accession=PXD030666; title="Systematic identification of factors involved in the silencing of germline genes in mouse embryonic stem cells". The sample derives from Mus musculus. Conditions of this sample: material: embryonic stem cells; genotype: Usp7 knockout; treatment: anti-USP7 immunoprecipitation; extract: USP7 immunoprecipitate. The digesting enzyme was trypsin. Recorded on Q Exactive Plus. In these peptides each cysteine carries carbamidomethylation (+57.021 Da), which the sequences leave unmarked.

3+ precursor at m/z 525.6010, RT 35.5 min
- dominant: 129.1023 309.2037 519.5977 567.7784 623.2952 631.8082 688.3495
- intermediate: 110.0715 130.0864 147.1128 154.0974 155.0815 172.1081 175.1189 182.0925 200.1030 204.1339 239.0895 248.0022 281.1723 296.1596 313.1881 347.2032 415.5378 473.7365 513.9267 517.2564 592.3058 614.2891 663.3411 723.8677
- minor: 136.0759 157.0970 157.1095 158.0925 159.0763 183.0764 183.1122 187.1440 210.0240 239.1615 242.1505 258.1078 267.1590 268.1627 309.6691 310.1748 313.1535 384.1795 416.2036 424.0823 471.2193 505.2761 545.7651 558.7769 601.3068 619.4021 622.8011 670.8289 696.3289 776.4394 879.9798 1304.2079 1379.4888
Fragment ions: [(175.1189, "y1"), (347.2032, "y3"), (309.6691, "y5++"), (473.7365, "y8++"), (517.2564, "y9++"), (567.7784, "y10++"), (631.8082, "y11++"), (688.3495, "y12++"), (723.8677, "y13++"), (200.1030, "b2"), (313.1881, "b3"), (157.1095, "y1-H2O"), (158.0925, "y1-NH3"), (601.3068, "y5-NH3"), (558.7769, "y10-H2O++"), (622.8011, "y11-H2O++"), (623.2952, "y11-NH3++"), (182.0925, "b2-H2O"), (183.0764, "b2-NH3"), (296.1596, "b3-NH3"), (172.1081, "a2"), (519.5977, "parent-H2O+++"), (242.1505, "internal LQ")]
Leading candidate: QALQTSQAERDTAR (confident)
Elemental formula: C62H107N23O25
Theoretical neutral mass: 1573.7808 Da
Bond coverage: 9 of 13
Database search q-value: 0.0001
Source protein: Cingulin (Cgn, P59242)
Protein positions: 908-921
Organism: Mus musculus
Precursor neutral mass: 1573.781 Da